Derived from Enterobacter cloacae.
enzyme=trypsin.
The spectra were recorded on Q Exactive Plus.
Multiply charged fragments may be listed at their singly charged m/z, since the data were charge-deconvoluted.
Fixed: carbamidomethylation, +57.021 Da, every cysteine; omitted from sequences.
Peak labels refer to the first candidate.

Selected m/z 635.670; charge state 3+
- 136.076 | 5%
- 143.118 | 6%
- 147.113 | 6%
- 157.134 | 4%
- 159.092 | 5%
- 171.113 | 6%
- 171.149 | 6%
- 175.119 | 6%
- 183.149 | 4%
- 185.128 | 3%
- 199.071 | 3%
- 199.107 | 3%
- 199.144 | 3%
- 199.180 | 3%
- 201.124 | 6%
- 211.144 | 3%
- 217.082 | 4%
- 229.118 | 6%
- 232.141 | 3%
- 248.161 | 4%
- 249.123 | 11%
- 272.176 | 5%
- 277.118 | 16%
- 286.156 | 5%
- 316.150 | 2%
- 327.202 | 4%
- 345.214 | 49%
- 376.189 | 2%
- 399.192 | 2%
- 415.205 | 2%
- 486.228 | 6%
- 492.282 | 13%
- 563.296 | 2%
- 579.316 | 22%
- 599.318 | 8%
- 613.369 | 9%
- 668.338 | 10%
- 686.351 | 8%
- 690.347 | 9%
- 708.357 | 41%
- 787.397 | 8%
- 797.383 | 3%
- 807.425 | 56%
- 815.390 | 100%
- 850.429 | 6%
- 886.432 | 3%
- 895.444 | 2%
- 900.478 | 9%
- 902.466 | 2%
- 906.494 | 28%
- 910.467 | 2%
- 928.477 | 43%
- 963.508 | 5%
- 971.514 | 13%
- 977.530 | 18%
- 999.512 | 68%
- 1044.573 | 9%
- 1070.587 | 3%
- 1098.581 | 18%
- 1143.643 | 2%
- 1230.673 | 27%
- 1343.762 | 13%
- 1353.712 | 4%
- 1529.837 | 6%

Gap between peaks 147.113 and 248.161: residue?
The gap is 101.048, which matches threonine (T), residue mass 101.048.

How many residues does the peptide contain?
Residues: 17.

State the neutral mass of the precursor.
1903.988 Da, obtained as 3 × (m/z − 1.00728).

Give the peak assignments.
147.11 -> y1 | 248.16 -> y2 | 345.21 -> y3 | 492.28 -> y4 | 579.32 -> y5 | 708.36 -> y6 | 807.43 -> y7 | 906.49 -> y8 | 977.53 -> y9 | 486.23 -> b4 | 599.32 -> b5 | 686.35 -> b6 | 815.39 -> b7 | 928.48 -> b8 | 999.51 -> b9 | 1098.58 -> b10 | 327.20 -> y3-H2O | 690.35 -> y6-H2O | 668.34 -> b6-H2O | 797.38 -> b7-H2O | 399.19 -> b7-H2O²⁺ | 910.47 -> b8-H2O | 787.40 -> a7 | 900.48 -> a8 | 971.51 -> a9 | 1070.59 -> a10 | 143.12 -> AV-CO internal | 157.13 -> LA-CO internal | 171.11 -> AV internal | 171.15 -> VV-CO internal | 185.13 -> LA internal | 199.07 -> SE-H2O internal | 199.11 -> PT internal | 199.14 -> VV internal | 201.12 -> LS internal | 217.08 -> SE internal | 229.12 -> DL internal | 316.15 -> DLS internal

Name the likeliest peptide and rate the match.
#1 VRDDLSELAVVESFPTK [0.99]

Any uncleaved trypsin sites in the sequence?
Cleavage did not occur after R2; the total is 1.

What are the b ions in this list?
b4, b5, b6, b7, b8, b9 and b10.

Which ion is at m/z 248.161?
The peak at m/z 248.161 belongs to y2, i.e. the last 2 residues (TK), charge 1+.

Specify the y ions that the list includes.
y1, y2, y3, y4, y5, y6, y7, y8 and y9.